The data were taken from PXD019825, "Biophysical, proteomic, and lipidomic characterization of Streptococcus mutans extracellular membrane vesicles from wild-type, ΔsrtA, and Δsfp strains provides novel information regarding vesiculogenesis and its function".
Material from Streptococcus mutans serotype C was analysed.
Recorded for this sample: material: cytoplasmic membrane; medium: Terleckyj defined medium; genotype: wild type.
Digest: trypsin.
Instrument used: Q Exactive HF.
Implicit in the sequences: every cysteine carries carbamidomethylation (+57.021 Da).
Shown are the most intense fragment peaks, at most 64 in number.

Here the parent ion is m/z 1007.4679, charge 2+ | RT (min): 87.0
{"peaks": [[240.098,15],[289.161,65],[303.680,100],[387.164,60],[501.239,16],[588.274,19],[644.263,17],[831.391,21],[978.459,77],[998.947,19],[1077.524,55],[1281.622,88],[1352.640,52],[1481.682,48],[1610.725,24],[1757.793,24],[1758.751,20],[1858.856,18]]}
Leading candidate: QQFEEAGFVFSGVSPDNR (0.99)
Elemental formula: C89H128N24O30
Precursor mass error: -0.8 ppm
Matched intensity: 81%
Cleavages seen: 11 of 17
Taxon: Streptococcus mutans
Precursor neutral mass: 2012.921 Da
Stretches of unproven order: F3-E4, G7-F8, S11-V13, N17-R18
Ions assigned: [(240.098, "b2-NH3"), (289.161, "y2"), (387.164, "b3-NH3"), (501.239, "y4"), (588.274, "y5"), (644.263, "b5-H2O"), (831.391, "y8"), (978.459, "y9"), (998.947, "parent-NH3^2"), (1077.524, "y10"), (1281.622, "y12"), (1352.640, "y13"), (1481.682, "y14"), (1610.725, "b15"), (1757.793, "y16")]